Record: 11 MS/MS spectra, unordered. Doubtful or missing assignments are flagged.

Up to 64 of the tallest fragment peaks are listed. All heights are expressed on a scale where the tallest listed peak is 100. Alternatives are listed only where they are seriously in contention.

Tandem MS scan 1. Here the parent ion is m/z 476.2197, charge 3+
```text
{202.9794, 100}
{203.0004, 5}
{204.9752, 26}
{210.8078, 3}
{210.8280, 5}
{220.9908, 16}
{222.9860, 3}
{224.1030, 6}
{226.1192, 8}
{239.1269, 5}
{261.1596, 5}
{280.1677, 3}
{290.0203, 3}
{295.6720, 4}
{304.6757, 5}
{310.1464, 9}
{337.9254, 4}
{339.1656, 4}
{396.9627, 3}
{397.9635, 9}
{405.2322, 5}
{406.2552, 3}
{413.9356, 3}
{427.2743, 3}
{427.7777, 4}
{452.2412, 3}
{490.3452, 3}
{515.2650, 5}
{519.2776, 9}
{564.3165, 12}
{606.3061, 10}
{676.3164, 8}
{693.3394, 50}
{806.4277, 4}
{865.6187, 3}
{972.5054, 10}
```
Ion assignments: 693.3394 = y6, 972.5054 = y9-H3PO4, 606.3061 = y5, 519.2776 = y4, 676.3164 = y6-NH3, 405.2322 = y3, 806.4277 = y7, 339.1656 = b4-H2O, 452.2412 = y8++
Peptide call: SPATS(ph)PISSNSHR(+6) [low, 55%]; alternatively S(ph)PATSPISSNSHR(+6) [very low, 30%]; alternatively SPAT(ph)SPISSNSHR(+6) [very low, 15%]
Observed mass: 1425.637 Da

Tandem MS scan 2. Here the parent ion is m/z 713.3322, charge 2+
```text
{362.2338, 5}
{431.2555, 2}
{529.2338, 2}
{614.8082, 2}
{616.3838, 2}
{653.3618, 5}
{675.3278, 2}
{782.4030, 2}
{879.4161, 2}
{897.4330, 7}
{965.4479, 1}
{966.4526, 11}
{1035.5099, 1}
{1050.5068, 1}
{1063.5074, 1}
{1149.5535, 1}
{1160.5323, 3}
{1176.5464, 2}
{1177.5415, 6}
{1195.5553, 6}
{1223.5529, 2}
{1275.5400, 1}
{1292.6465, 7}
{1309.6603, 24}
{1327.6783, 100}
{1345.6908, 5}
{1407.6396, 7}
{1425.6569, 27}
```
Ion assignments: 1425.6569 = p, 966.4526 = b8-H3PO4, 897.4330 = b7, 1195.5553 = y10-H3PO4, 1177.5415 = b10-H3PO4, 362.2338 = y3, 653.3618 = b5, 782.4030 = b6, 431.2555 = y4-H3PO4, 675.3278 = y6-H3PO4, 529.2338 = y4, 879.4161 = b7-H2O, 1063.5074 = b9-H3PO4
Peptide call: K(+4)R(+6)NEDEDS(ph)PNK(+4) [high, 99%]
Mods: a SILAC label on K1, a heavy SILAC label on R2, phosphorylation on S8 and a SILAC label on K11
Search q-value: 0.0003
Observed mass: 1424.650 Da
Stretches of unproven order: K1-D5, P9-K11

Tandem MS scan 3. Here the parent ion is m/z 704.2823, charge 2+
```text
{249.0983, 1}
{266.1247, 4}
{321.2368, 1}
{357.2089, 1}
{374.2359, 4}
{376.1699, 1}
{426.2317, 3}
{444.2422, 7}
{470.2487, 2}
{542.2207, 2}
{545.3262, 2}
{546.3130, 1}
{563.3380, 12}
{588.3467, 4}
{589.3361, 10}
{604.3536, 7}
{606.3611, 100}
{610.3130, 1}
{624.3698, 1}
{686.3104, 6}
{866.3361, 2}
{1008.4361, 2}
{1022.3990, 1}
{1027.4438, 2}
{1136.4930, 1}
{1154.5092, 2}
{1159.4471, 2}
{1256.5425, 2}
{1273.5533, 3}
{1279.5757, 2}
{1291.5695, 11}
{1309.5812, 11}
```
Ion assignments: 444.2422 = y4-H3PO4, 266.1247 = b2, 866.3361 = b8, 1159.4471 = b11-H3PO4, 542.2207 = y4, 249.0983 = b2-NH3, 357.2089 = y3-H3PO4, 1022.3990 = b10-H3PO4, 376.1699 = b7++
Peptide call: HQQGQGDDSS(ph)HK(+4) [low, 60%]; alternatively HQQGQGDDS(ph)SHK(+4) [very low, 30%]
Observed mass: 1406.550 Da

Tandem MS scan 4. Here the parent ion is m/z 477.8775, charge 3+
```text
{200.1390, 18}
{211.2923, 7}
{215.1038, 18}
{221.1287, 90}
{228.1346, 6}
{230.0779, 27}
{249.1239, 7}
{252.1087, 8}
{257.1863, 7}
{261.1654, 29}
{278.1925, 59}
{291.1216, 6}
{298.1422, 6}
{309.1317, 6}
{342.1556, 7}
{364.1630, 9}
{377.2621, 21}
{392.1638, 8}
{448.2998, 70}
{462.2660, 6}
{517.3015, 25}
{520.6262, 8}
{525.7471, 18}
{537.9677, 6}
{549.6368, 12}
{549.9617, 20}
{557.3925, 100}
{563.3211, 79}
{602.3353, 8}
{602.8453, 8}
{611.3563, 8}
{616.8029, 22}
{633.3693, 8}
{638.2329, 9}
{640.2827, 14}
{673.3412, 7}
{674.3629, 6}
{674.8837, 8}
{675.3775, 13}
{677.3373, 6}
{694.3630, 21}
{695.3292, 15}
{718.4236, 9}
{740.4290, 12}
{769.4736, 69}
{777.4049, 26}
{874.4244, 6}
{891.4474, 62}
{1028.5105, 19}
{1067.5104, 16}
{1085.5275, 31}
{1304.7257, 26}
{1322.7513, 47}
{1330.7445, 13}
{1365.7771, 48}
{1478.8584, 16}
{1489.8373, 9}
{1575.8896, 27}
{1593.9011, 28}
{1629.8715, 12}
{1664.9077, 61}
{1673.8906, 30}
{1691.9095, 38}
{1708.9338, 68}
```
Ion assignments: 221.1287 = a2, 563.3211 = y5, 448.2998 = y4, 891.4474 = y8-H3PO4, 278.1925 = y2, 1085.5275 = y10-H3PO4, 261.1654 = y2-NH3, 777.4049 = y7-H3PO4, 616.8029 = y11-H3PO4++, 694.3630 = y6, 377.2621 = y3, 1028.5105 = y9-H3PO4, 640.2827 = b6-H3PO4, 249.1239 = b2, 342.1556 = internal FGH, 309.1317 = internal GHN, 677.3373 = y6-NH3
Peptide call: TFGHNT(ph)MDAVPR(+6) [high, 99%]
Mods: phosphorylation on T6 and a heavy SILAC label on R12
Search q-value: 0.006
Observed mass: 1430.611 Da
Stretches of unproven order: T1-F2, G3-T6, P11-R12

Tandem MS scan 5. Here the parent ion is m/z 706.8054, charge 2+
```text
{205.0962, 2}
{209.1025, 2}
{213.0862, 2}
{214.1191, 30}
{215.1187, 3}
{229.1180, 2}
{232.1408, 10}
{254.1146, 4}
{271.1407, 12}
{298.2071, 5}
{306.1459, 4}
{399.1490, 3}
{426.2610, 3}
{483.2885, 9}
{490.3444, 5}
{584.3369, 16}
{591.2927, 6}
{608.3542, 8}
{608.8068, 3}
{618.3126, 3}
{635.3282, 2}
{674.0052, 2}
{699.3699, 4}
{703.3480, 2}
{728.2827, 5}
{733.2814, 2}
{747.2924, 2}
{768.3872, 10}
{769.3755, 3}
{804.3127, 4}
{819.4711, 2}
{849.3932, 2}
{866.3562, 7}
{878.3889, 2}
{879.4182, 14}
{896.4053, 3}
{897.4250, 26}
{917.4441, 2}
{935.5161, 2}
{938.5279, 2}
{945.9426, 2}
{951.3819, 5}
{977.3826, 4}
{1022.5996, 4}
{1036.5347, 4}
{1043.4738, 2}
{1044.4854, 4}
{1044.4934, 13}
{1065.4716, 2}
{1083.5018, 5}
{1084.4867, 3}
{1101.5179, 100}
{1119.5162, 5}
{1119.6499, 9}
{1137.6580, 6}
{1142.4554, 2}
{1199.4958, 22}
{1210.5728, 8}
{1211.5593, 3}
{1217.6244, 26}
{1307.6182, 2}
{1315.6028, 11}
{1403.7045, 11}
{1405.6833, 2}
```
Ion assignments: 1101.5179 = y11-H3PO4, 214.1191 = b2, 897.4250 = y9-H3PO4, 1199.4958 = y11, 584.3369 = y6, 1044.4934 = y10-H3PO4, 271.1407 = b3, 768.3872 = y8-H3PO4, 483.2885 = y5, 866.3562 = y8, 298.2071 = y2, 977.3826 = y9-H2O, 699.3699 = y7, 254.1146 = b3-NH3, 426.2610 = y4, 215.1187 = b2 13C, 205.0962 = internal GF
Peptide call: NVGFES(ph)DTGGAFK(+4) [high, 99%]
Mods: phosphorylation on S6 and a SILAC label on K13
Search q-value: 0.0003
Observed mass: 1411.596 Da
Stretches of unproven order: N1-V2, F4-E5, G10-A11, F12-K13

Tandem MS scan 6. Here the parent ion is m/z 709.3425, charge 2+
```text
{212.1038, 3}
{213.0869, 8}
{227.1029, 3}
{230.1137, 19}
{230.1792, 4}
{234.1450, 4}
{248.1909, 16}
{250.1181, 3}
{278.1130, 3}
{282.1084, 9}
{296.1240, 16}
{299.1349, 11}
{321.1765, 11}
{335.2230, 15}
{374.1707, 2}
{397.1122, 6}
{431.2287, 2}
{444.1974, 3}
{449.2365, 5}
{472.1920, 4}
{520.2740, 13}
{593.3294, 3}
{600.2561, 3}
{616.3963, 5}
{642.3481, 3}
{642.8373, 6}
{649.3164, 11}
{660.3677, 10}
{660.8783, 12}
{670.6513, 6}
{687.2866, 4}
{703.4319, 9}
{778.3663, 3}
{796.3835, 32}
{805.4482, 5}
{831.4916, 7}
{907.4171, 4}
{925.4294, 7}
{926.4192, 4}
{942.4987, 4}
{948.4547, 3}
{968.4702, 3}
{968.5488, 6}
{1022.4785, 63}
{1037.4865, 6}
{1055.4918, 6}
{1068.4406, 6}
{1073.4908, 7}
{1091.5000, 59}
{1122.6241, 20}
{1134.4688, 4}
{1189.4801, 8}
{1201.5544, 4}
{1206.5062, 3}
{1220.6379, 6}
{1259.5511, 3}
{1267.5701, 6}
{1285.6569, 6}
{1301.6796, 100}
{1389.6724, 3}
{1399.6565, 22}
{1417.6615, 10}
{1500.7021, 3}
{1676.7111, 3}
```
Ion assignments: 1122.6241 = y11, 248.1909 = y2, 335.2230 = y3, 703.4319 = y7, 831.4916 = y8, 968.5488 = y9, 616.3963 = y6, 230.1792 = y2-H2O
Peptide call: QS(ph)PGHQSPLASPK(+4) [fairly high, 90%]
Mods: phosphorylation on S2 and a SILAC label on K13
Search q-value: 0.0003
Observed mass: 1416.670 Da
Stretches of unproven order: Q1-S2, P3-G4, P8-A10, P12-K13

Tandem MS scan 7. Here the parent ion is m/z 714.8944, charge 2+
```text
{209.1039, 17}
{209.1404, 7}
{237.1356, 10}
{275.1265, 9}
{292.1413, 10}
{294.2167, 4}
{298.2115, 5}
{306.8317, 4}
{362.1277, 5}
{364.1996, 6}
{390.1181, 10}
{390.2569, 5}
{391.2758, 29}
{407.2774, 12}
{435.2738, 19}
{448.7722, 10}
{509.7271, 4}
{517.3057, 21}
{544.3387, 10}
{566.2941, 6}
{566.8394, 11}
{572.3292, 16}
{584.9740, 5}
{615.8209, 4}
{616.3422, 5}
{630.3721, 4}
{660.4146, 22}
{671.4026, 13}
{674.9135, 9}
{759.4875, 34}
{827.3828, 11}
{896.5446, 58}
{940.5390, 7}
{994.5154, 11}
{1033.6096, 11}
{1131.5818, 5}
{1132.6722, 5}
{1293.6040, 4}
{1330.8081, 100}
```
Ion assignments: 896.5446 = y8-H3PO4, 759.4875 = y7-H3PO4, 391.2758 = y3, 660.4146 = y6-H3PO4, 517.3057 = y9-H3PO4++, 435.2738 = b4, 572.3292 = b5, 671.4026 = b6, 407.2774 = a4, 994.5154 = y8, 566.8394 = y10-H3PO4++, 1033.6096 = y9-H3PO4, 544.3387 = a5, 448.7722 = y8-H3PO4++, 237.1356 = internal VH, 275.1265 = internal HH, 209.1404 = internal VH-CO, 940.5390 = b9-H3PO4, 566.2941 = y9++, 1131.5818 = y9, 1132.6722 = y10-H3PO4, 298.2115 = b3, 615.8209 = y10++, 294.2167 = y2
Peptide call: VVVHHVTVS(ph)PLR(+6) [fairly high, 85%]; alternatively VVVHHVT(ph)VSPLR(+6) [very low, 10%]
Mods: phosphorylation on S9 and a heavy SILAC label on R12
Observed mass: 1427.774 Da
Stretches of unproven order: T7-S9, L11-R12

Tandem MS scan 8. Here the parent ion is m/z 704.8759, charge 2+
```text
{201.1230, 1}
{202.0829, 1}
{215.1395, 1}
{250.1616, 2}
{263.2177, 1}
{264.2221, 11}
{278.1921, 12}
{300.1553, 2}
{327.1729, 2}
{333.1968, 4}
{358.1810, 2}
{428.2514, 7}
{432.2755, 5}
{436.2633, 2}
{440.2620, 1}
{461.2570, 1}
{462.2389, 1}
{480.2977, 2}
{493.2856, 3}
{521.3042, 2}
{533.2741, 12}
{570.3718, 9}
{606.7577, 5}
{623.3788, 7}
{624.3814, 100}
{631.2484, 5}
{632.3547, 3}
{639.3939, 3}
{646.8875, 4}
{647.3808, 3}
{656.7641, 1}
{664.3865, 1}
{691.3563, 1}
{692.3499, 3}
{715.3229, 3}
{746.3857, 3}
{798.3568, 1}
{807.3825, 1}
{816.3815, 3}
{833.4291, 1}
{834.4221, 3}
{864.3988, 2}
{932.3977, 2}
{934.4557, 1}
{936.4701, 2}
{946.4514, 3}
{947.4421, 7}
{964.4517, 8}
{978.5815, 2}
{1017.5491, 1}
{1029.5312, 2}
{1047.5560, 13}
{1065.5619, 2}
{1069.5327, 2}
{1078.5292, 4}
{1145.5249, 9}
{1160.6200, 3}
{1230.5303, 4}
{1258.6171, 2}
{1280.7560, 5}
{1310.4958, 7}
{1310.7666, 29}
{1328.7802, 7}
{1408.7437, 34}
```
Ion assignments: 1408.7437 = p, 1047.5560 = b10-H3PO4, 264.2221 = y2, 1145.5249 = b10, 333.1968 = b3-H3PO4, 715.3229 = b6, 816.3815 = b7, 978.5815 = y9, 1258.6171 = b11, 250.1616 = b2, 480.2977 = y4, 798.3568 = b7-H2O, 461.2570 = b4-H3PO4
Peptide call: R(+6)ST(ph)QGVTLTDLK(+4) [medium, 75%]; alternatively R(+6)S(ph)TQGVTLTDLK(+4) [very low, 15%]
Observed mass: 1407.737 Da

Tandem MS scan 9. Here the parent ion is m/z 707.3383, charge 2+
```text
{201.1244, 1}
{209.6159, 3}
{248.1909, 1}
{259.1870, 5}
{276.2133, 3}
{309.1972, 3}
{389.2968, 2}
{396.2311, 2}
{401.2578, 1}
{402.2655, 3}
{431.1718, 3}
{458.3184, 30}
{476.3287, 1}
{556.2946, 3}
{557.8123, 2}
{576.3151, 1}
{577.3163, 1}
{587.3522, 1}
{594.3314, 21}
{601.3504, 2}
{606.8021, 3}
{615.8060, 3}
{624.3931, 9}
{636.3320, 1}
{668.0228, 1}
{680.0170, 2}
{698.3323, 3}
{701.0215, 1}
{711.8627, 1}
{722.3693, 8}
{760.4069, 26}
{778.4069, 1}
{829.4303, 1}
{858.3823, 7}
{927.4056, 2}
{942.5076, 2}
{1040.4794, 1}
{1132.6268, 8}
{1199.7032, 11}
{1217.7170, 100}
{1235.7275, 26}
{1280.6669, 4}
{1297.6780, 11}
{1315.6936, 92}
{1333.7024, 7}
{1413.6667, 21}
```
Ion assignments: 458.3184 = b4-H3PO4, 760.4069 = y7-H3PO4, 1413.6667 = p, 594.3314 = y5, 722.3693 = b6-H3PO4, 858.3823 = y7, 259.1870 = b2-NH3, 276.2133 = b2, 556.2946 = b4, 698.3323 = p-H2O++, 309.1972 = y2, 396.2311 = y3, 389.2968 = b3, 927.4056 = y8-H3PO4, 1040.4794 = y9-H3PO4, 576.3151 = y5-H2O
Peptide call: LR(+6)LS(ph)PS(ph)PTSQR(+6) [high, 99%]
Mods: a heavy SILAC label on R2, phosphorylation on S4, phosphorylation on S6 and a heavy SILAC label on R11
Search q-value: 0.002
Observed mass: 1412.662 Da
Stretches of unproven order: L1-R2, P5-S6, P7-T8, Q10-R11

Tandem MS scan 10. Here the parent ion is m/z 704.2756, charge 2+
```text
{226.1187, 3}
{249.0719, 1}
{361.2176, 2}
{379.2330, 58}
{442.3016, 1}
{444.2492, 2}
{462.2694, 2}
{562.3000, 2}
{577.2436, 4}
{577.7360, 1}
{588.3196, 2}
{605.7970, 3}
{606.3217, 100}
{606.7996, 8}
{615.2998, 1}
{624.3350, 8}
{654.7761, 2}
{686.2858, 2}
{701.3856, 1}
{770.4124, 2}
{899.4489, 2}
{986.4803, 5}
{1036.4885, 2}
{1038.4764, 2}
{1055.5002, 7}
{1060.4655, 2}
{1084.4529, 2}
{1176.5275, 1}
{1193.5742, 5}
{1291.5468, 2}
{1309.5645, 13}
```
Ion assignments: 986.4803 = y9-H3PO4, 577.2436 = y10-H3PO4++, 226.1187 = b3-H3PO4, 1084.4529 = y9, 770.4124 = y7-H3PO4, 899.4489 = y8-H3PO4, 442.3016 = y3, 701.3856 = y6, 577.7360 = y10-H3PO4++ 13C
Peptide call: GVS(ph)SES(ph)SGDR(+6)EK(+4) [low, 60%]; alternatively GVS(ph)S(ph)ESSGDR(+6)EK(+4) [very low, 20%]; alternatively GVS(ph)SESS(ph)GDR(+6)EK(+4) [very low, 5%]
Observed mass: 1406.537 Da

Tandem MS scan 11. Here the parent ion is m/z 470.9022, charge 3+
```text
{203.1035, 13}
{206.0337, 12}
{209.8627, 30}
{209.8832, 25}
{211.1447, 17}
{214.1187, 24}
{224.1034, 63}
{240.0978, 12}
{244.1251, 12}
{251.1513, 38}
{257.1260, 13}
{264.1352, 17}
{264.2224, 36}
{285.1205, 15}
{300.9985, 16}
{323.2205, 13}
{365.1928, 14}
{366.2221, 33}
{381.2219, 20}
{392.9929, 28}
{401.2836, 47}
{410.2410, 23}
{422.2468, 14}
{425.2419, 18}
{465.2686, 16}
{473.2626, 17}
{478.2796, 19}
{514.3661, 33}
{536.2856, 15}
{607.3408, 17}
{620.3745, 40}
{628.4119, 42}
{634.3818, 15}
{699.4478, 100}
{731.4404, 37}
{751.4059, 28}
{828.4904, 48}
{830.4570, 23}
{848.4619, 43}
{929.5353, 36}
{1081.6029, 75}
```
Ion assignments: 699.4478 = y6, 828.4904 = y7, 401.2836 = y3, 628.4119 = y5, 264.2224 = y2, 929.5353 = y8, 514.3661 = y4, 214.1187 = b2, 478.2796 = internal NIHL, 465.2686 = y8++, 365.1928 = internal NIH
Peptide call: VNS(ph)TTEANIHLK(+4) [fairly high, 85%]; alternatively VNST(ph)TEANIHLK(+4) [very low, 15%]
Mods: phosphorylation on S3 and a SILAC label on K12
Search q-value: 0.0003
Observed mass: 1409.685 Da
Stretches of unproven order: V1-N2, S3-T4, L11-K12

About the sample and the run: The sample was sourced from Homo sapiens. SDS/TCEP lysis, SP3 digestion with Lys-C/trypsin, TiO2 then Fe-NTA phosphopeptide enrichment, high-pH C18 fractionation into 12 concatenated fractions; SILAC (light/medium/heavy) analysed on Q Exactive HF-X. The sample was digested using trypsin. MS/MS acquired on Q Exactive HF-X. Fragment peaks have been charge-reduced to 1+ wherever their charge could be determined.